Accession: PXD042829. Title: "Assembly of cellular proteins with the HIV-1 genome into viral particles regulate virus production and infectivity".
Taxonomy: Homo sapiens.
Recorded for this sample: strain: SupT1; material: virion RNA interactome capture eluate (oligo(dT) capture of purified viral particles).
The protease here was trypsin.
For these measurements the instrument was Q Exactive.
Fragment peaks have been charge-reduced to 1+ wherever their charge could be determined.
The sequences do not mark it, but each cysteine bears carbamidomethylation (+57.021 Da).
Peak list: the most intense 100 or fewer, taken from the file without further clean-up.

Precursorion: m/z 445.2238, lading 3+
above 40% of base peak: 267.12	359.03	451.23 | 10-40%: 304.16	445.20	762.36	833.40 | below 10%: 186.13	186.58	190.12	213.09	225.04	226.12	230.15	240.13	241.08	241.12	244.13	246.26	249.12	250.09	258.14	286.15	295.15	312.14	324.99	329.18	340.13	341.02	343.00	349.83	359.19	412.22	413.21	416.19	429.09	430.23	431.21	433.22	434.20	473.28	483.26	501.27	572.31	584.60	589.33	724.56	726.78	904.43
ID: unassigned